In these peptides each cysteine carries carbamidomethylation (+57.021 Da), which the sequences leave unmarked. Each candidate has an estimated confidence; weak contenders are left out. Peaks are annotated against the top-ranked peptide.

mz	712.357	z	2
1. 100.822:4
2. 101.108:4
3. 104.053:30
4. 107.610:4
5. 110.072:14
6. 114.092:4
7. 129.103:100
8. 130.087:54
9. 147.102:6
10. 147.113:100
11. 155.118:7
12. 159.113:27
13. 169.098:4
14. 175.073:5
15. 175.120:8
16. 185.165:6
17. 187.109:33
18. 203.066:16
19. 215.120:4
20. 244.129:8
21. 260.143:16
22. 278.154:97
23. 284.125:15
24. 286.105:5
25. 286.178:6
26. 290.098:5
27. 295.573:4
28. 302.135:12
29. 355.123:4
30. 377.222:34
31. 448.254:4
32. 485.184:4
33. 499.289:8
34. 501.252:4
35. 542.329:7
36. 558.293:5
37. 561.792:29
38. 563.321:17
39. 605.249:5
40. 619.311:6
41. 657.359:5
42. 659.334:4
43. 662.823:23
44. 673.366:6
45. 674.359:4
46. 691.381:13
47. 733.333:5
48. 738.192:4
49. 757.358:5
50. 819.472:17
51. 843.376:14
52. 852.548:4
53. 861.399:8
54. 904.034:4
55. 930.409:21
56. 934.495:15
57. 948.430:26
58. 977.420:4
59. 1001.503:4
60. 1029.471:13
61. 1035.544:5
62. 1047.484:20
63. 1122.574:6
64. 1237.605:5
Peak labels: y1 +K = 147.113; y2 +M = 278.154; y3 +V = 377.222; y5 +SV = 563.321; y6 +Q = 691.381; y7 +K = 819.472; y8 +D = 934.495; y9 +T = 1035.544; y10 +S = 1122.574; y10^2+ = 561.792; y11 +D = 1237.605; y11^2+ = 619.311; y12^2+ +S = 662.823; b2 +VS = 187.109; b3 +D = 302.135; b6 +STD = 605.249; b7 +K = 733.333; b8 +Q = 861.399; b9 +S = 948.430; b10 +V = 1047.484; y1-H2O = 129.103; y1-NH3 = 130.087; y2-H2O = 260.143; y6-H2O = 673.366; y6-NH3 = 674.359; b2-H2O = 169.098; b3-H2O = 284.125; b8-H2O = 843.376; b9-H2O = 930.409; b10-H2O = 1029.471; a2 = 159.113; internal-SD-CO = 175.073; internal-SD = 203.066; internal-DK = 244.129; internal-SVV = 286.178; internal-SDS = 290.098; imm. K = 101.108; imm. M = 104.053
Likeliest peptide: VSDSTDKQSVVMK
Assignment confidence: secure, 99%
Alternative assignments: none
Formula: C58H102N16O23S
Calculated monoisotopic mass: 1422.7024 Da
Matched intensity: 86%
Cleavages seen: 12 of 12
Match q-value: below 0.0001
Source protein: DUF7721 domain-containing protein (NCU00903, Q7SCV3)
Location: 291-303
Protein's organism: Neurospora crassa
Neutral mass: 1422.699 Da

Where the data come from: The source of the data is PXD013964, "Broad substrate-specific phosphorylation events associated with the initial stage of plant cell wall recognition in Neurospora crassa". The sample was taken from Neurospora crassa. Recorded for this sample: strain: FGSC 2489; genotype: wild type; medium: Vogel's salts, pre-grown on 2% sucrose; treatment: D-xylose; dose: 2 mM; time: 2 minute. Protease used: trypsin. Source instrument: Q Exactive.